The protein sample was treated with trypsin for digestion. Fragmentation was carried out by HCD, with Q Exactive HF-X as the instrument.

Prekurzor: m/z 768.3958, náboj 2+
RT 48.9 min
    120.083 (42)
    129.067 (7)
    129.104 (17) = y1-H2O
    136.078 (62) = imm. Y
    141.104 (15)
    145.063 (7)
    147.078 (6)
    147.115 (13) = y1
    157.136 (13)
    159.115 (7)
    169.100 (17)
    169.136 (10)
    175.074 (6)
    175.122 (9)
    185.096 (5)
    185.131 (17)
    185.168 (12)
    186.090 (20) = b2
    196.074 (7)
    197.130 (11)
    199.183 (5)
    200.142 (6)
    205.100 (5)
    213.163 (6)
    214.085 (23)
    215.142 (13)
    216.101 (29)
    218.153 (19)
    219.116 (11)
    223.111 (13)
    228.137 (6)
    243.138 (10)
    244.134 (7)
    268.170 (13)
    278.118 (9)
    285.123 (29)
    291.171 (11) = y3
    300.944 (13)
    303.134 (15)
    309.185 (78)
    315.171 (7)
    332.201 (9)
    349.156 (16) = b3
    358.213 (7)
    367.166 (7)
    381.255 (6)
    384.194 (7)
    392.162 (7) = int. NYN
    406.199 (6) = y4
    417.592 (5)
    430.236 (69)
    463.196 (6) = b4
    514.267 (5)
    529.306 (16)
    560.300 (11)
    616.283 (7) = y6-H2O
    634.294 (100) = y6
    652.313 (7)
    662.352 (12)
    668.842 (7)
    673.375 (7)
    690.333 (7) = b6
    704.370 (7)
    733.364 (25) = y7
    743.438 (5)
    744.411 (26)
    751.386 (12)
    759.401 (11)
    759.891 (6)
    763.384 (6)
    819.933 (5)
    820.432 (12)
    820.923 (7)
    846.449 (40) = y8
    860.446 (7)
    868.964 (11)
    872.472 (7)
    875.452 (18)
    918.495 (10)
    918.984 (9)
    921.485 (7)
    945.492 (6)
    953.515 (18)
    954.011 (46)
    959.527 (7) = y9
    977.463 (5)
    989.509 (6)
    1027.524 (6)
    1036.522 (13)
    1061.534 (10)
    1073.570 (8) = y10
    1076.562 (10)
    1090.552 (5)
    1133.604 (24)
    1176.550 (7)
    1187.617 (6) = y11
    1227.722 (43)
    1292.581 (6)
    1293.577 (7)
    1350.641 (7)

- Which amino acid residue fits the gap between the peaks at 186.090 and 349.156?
  A residue mass of 163.063, that of tyrosine (Y), matches the observed gap of 163.066.

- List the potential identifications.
  ANYNNILVPMDGSK 0.90

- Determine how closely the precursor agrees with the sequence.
  We calculate m/z 768.3798, so the error is +20.9 ppm.

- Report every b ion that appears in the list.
  b2, b3, b4 and b6.